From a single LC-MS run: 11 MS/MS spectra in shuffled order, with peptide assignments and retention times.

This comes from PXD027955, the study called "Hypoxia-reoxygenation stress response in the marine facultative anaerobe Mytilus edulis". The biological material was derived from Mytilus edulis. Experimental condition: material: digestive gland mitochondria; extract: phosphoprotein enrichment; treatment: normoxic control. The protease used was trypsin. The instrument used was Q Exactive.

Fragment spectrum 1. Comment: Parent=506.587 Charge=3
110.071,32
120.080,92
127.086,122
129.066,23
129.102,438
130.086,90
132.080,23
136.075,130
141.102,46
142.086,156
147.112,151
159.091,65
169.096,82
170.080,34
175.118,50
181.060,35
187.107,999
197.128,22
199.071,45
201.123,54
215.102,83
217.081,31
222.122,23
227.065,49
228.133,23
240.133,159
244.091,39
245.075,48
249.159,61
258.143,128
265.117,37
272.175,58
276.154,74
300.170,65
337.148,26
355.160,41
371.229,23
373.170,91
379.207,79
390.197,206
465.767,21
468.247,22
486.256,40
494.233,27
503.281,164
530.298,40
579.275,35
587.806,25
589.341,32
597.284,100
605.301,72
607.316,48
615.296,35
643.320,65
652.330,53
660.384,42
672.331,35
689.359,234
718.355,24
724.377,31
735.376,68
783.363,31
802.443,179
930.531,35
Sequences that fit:
1) DVEDEKLWINEK - almost certain
Explained peaks: 129.10 (y1-H2O) | 130.09 (y1-NH3) | 147.11 (y1) | 159.09 (imm(W)) | 187.11 (a2) | 215.10 (b2) | 217.08 (internal ED-CO) | 227.07 (internal ED-H2O) | 228.13 (internal IN) | 244.09 (internal NE) | 245.08 (internal ED) | 258.14 (y2-H2O) | 272.18 (internal LW-CO) | 276.15 (y2) | 300.17 (internal LW) | 371.23 (internal EKL) | 373.17 (y3-NH3) | 390.20 (y3) | 465.77 (y7++) | 468.25 (y11+++) | 486.26 (y4-NH3) | 503.28 (y4) | 530.30 (y8++) | 587.81 (y9++) | 643.32 (y10-H2O++) | 652.33 (y10++) | 672.33 (y5-NH3) | 689.36 (y5) | 802.44 (y6) | 930.53 (y7)
Elution time: 81.4 minutes

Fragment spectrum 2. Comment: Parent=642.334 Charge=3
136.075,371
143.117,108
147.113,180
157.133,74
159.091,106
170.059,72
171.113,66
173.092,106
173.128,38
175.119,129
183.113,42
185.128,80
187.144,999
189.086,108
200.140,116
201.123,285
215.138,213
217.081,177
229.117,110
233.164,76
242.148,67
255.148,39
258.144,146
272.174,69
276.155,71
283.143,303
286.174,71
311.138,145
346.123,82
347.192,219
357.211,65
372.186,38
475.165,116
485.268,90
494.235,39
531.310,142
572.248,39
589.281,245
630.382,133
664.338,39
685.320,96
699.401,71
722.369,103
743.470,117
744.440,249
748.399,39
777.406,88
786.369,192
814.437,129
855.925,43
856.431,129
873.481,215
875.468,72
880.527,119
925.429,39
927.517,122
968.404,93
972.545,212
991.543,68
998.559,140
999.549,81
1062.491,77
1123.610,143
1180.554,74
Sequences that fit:
1) TLSEEEIDQHLVAIAEK - almost certain
Explained peaks: 147.11 (y1) | 187.14 (a2) | 215.14 (b2) | 258.14 (y2-H2O) | 276.16 (y2) | 346.12 (internal SEE) | 347.19 (y3) | 475.17 (internal SEEE) | 494.24 (internal IDQH) | 531.31 (y5) | 630.38 (y6) | 743.47 (y7) | 855.93 (y15++) | 880.53 (y8) | 1123.61 (y10)
Elution time: 96.4 minutes

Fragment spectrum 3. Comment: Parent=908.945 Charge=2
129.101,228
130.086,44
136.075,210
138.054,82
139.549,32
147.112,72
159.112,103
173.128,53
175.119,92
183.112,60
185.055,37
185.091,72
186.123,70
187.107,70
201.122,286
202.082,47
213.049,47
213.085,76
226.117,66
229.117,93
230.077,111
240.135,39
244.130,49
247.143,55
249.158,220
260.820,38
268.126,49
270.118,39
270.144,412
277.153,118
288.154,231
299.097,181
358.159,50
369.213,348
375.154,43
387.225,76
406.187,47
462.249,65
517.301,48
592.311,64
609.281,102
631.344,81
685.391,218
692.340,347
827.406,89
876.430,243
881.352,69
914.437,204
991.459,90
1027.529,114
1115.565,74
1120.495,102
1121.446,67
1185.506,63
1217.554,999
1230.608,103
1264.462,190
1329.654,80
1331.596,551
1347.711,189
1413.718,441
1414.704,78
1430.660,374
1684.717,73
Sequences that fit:
1) SVTVVNPEDNMNTIAGR - almost certain
Explained peaks: 159.11 (a2) | 173.13 (internal VT-CO) | 175.12 (y1) | 183.11 (internal VT-H2O) | 187.11 (b2) | 201.12 (internal VT) | 202.08 (internal DN-CO) | 230.08 (internal DN) | 270.14 (b3-H2O) | 288.15 (b3) | 369.21 (b4-H2O) | 387.23 (b4) | 517.30 (y5) | 609.28 (y11++) | 631.34 (y6) | 876.43 (y8) | 991.46 (y9) | 1120.50 (y10) | 1217.55 (y11) | 1331.60 (y12) | 1430.66 (y13)
Elution time: 79.6 minutes

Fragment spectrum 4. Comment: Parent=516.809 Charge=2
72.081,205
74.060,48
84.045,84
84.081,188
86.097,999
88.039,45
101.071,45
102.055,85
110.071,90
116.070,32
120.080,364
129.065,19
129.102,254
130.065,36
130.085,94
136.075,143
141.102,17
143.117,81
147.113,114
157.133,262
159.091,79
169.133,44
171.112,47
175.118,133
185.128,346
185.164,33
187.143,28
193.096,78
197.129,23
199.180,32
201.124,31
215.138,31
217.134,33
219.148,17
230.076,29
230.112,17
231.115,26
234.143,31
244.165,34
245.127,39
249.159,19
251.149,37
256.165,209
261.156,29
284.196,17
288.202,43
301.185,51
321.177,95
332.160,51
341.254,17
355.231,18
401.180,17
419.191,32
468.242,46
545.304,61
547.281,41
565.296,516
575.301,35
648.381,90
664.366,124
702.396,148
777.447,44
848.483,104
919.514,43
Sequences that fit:
1) LAALVPFSSK - almost certain
Explained peaks: 72.08 (imm(V)) | 84.08 (imm(K-NH3)) | 86.10 (imm(L/I)) | 120.08 (imm(F)) | 129.10 (y1-H2O) | 130.09 (y1-NH3) | 147.11 (y1) | 157.13 (a2) | 169.13 (internal VP-CO) | 185.13 (b2) | 197.13 (internal VP) | 217.13 (internal PF-CO) | 234.14 (y2) | 245.13 (internal PF) | 256.17 (b3) | 284.20 (internal ALV) | 321.18 (y3) | 332.16 (internal PFS) | 355.23 (internal AALV) | 419.19 (internal PFSS) | 468.24 (y4) | 547.28 (y5-H2O) | 565.30 (y5) | 664.37 (y6) | 777.45 (y7) | 848.48 (y8) | 919.51 (y9)
Elution time: 81.0 minutes

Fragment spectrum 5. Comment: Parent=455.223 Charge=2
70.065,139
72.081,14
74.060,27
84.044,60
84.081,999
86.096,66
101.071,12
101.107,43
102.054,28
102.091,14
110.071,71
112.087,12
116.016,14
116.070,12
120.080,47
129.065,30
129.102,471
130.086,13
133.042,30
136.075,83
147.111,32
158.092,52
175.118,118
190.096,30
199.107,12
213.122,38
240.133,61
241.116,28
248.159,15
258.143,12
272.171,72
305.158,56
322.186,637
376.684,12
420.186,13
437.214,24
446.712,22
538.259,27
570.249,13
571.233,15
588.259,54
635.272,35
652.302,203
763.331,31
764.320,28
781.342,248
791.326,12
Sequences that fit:
1) KENTDFR - almost certain
Explained peaks: 74.06 (imm(T)) | 84.04 (imm(E-H2O)) | 84.08 (imm(K-NH3)) | 101.11 (a1) | 102.05 (imm(E)) | 112.09 (imm(R-NH3)) | 120.08 (imm(F)) | 158.09 (y1-NH3) | 175.12 (y1) | 240.13 (b2-H2O) | 241.12 (b2-NH3) | 258.14 (b2) | 305.16 (y2-NH3) | 322.19 (y2) | 420.19 (y3-NH3) | 437.21 (y3) | 446.71 (prec-NH3++) | 538.26 (y4) | 570.25 (b5-H2O) | 571.23 (b5-NH3) | 588.26 (b5) | 635.27 (y5-NH3) | 652.30 (y5) | 763.33 (y6-H2O) | 764.32 (y6-NH3) | 781.34 (y6)
Elution time: 12.4 minutes

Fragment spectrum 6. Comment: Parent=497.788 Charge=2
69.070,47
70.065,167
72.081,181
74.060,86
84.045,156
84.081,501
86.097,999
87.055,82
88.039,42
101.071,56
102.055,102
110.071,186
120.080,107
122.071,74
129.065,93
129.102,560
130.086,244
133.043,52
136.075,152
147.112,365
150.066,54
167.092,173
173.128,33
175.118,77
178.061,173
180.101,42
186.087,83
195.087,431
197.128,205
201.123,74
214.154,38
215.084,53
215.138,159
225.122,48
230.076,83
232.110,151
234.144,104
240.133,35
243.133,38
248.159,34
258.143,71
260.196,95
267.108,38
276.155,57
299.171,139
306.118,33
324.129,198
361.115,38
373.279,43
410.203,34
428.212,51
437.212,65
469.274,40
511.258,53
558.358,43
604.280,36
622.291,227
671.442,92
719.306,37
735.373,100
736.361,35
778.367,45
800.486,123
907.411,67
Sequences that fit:
1) GHEIGQIIK - almost certain
Explained peaks: 84.05 (imm(E-H2O)) | 84.08 (imm(K-NH3)) | 86.10 (imm(L/I)) | 101.07 (imm(Q)) | 102.06 (imm(E)) | 110.07 (imm(H)) | 129.10 (y1-H2O) | 130.09 (y1-NH3) | 147.11 (y1) | 167.09 (a2) | 186.09 (internal GQ) | 195.09 (b2) | 215.14 (internal EI-CO) | 225.12 (internal EI-H2O) | 243.13 (internal EI) | 260.20 (y2) | 267.11 (internal HE) | 299.17 (internal IGQ) | 306.12 (b3-H2O) | 324.13 (b3) | 373.28 (y3) | 428.21 (internal EIGQ) | 437.21 (b4) | 469.27 (y8++) | 558.36 (y5) | 604.28 (b6-H2O) | 622.29 (b6) | 671.44 (y6) | 735.37 (b7) | 800.49 (y7)
Elution time: 34.3 minutes

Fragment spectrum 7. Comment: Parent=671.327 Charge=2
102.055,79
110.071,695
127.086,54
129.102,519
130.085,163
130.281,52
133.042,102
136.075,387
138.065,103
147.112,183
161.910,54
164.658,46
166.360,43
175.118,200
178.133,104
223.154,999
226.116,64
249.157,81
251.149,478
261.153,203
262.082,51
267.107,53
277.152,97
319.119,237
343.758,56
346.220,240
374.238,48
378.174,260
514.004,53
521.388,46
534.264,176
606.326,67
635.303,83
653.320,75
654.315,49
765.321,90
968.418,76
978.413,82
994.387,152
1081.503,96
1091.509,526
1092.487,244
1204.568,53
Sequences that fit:
1) HILNQSDC[Carbamidomethyl]INK - highly likely
Explained peaks: 110.07 (imm(H)) | 129.10 (y1-H2O) | 130.09 (y1-NH3) | 133.04 (imm(C(cam))) | 147.11 (y1) | 223.15 (a2) | 251.15 (b2) | 261.15 (y2) | 346.22 (b3-H2O) | 374.24 (y3) | 534.26 (y4) | 606.33 (b5) | 968.42 (b8) | 978.41 (y8) | 1081.50 (b9) | 1091.51 (y9)
Elution time: 32.6 minutes

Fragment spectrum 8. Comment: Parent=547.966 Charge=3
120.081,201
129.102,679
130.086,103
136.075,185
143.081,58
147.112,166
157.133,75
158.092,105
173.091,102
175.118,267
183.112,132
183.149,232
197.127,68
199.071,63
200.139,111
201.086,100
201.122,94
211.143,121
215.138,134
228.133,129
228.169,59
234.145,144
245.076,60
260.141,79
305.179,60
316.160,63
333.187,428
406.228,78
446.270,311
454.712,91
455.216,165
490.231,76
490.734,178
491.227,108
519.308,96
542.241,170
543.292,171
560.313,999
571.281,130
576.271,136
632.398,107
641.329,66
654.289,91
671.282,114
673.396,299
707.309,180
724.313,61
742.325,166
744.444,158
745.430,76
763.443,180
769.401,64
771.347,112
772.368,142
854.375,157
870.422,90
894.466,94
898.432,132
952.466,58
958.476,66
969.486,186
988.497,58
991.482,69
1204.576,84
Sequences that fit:
1) VKPLSEDEALNLGTR - highly likely
Explained peaks: 158.09 (y1-NH3) | 175.12 (y1) | 211.14 (b2-NH3) | 228.17 (b2) | 316.16 (y3-NH3) | 333.19 (y3) | 446.27 (y4) | 542.24 (internal PLSED) | 543.29 (y5-NH3) | 560.31 (y5) | 671.28 (internal PLSEDE) | 673.40 (y6) | 769.40 (b7) | 952.47 (b9-NH3) | 969.49 (b9) | 988.50 (y9) | 1204.58 (y11)
Elution time: 67.3 minutes

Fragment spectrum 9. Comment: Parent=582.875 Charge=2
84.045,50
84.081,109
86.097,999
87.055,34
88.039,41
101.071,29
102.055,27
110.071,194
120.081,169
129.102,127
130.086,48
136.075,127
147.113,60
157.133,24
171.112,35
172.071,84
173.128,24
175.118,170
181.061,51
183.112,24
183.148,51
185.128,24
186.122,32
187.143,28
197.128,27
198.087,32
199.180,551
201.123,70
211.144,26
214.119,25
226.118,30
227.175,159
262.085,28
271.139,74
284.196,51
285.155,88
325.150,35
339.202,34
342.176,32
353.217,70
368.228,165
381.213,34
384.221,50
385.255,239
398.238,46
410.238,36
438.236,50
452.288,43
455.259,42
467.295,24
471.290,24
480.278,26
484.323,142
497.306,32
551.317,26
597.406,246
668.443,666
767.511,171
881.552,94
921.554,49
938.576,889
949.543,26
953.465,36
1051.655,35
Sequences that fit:
1) LIGNVALVPLR - almost certain
Explained peaks: 86.10 (imm(L/I)) | 87.06 (imm(N)) | 157.13 (internal AL-CO) | 171.11 (internal IG) | 172.07 (internal GN) | 175.12 (y1) | 183.15 (internal PL-CO) | 185.13 (internal AL) | 186.12 (internal NV-CO) | 197.13 (internal VP) | 199.18 (a2) | 211.14 (internal PL) | 214.12 (internal NV) | 227.18 (b2) | 271.14 (internal GNV) | 284.20 (b3) | 285.16 (internal IGN) | 342.18 (internal GNVA) | 368.23 (y3-NH3) | 381.21 (b4-NH3) | 384.22 (internal IGNV) | 385.26 (y3) | 398.24 (b4) | 467.30 (y4-NH3) | 480.28 (b5-NH3) | 484.32 (y4) | 497.31 (b5) | 551.32 (b6-NH3) | 597.41 (y5) | 668.44 (y6) | 767.51 (y7) | 881.55 (y8) | 921.55 (y9-NH3) | 938.58 (y9) | 1051.66 (y10)
Elution time: 92.2 minutes

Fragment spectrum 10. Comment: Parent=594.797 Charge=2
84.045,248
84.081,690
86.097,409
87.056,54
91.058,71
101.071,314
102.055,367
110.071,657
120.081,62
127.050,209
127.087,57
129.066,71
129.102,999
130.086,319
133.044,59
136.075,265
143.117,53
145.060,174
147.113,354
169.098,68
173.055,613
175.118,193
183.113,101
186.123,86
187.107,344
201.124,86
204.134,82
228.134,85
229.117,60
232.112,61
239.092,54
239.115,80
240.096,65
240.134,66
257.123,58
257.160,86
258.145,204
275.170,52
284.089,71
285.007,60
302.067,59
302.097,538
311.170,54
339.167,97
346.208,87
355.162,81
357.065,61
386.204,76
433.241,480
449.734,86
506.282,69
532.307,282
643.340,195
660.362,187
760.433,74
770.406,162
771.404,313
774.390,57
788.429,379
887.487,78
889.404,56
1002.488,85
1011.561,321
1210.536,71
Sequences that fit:
1) GDEVQQVSAQK - almost certain
Explained peaks: 84.05 (imm(E-H2O)) | 84.08 (imm(K-NH3)) | 101.07 (imm(Q)) | 102.06 (imm(E)) | 129.10 (y1-H2O) | 130.09 (y1-NH3) | 145.06 (a2) | 147.11 (y1) | 173.06 (b2) | 257.16 (y2-H2O) | 258.15 (y2-NH3) | 275.17 (y2) | 284.09 (b3-H2O) | 302.10 (b3) | 346.21 (y3) | 386.20 (y7-NH3++) | 433.24 (y4) | 532.31 (y5) | 643.34 (y6-NH3) | 660.36 (y6) | 770.41 (y7-H2O) | 771.40 (y7-NH3) | 788.43 (y7) | 887.49 (y8)
Elution time: 26.6 minutes

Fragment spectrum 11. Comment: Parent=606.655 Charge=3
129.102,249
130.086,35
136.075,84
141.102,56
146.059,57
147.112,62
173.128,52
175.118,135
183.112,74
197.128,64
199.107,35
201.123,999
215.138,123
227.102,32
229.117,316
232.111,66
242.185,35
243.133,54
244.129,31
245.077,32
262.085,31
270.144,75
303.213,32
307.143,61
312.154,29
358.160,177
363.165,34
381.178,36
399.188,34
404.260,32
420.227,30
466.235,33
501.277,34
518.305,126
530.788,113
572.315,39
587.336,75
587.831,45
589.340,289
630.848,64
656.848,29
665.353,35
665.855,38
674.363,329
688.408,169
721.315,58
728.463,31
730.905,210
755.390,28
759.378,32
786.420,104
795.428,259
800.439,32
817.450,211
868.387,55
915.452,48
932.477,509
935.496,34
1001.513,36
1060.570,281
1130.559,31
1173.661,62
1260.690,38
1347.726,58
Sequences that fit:
1) DLEISSLKDEVANTKR - almost certain
Explained peaks: 175.12 (y1) | 201.12 (a2) | 215.14 (internal LE-CO) | 229.12 (b2) | 242.19 (internal LK) | 243.13 (internal LE) | 244.13 (internal KD) | 245.08 (internal DE) | 303.21 (y2) | 358.16 (b3) | 404.26 (y3) | 501.28 (y4-NH3) | 518.31 (y4) | 530.79 (y9++) | 572.32 (y5-NH3) | 587.34 (y10++) | 589.34 (y5) | 630.85 (y11++) | 665.35 (y12-H2O++) | 665.86 (y12-NH3++) | 674.36 (y12++) | 688.41 (y6) | 730.91 (y13++) | 786.42 (y14-H2O++) | 795.43 (y14++) | 817.45 (y7) | 915.45 (y8-NH3) | 932.48 (y8) | 1001.51 (b9) | 1060.57 (y9) | 1130.56 (b10) | 1173.66 (y10) | 1260.69 (y11) | 1347.73 (y12)
Elution time: 79.6 minutes